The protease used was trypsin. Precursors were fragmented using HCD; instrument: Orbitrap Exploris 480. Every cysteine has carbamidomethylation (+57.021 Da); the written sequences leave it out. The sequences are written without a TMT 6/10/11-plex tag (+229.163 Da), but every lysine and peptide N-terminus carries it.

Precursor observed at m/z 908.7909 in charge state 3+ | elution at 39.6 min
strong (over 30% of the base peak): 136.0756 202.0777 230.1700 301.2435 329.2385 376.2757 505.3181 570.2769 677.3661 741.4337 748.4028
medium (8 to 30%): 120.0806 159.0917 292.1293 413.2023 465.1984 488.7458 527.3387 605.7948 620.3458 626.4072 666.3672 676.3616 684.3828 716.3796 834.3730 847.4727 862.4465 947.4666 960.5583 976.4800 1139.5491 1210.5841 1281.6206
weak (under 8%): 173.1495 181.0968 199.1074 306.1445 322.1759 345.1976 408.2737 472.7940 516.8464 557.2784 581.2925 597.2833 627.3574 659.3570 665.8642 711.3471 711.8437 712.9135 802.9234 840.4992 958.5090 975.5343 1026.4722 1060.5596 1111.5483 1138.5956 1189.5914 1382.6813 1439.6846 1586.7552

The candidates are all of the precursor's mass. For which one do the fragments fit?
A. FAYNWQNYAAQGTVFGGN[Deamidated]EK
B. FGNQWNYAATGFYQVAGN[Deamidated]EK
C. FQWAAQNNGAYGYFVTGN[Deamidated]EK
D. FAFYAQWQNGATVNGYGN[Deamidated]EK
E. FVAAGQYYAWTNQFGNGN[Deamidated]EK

Option B: FGNQWNYAATGFYQVAGN[Deamidated]EK.

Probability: 99%
Fragment ions: {"intact tag": 230.1700, "immonium Y": 136.0756, "y4": 677.3661, "y5": 748.4028, "y2": 505.3181, "y1": 376.2757, "b6": 976.4800, "immonium F": 120.0806, "b4": 676.3616, "y6": 847.4727, "b8": 1210.5841, "y3": 620.3458, "b7": 1139.5491, "internal-YQ": 292.1293, "b9": 1281.6206, "b5": 862.4465, "immonium W": 159.0917, "y8": 1138.5956, "b10": 1382.6813, "b11": 1439.6846, "y4-H2O": 659.3570, "b12": 1586.7552, "y7-NH3": 958.5090, "a7": 1111.5483, "y7": 975.5343, "internal-YAA": 306.1445}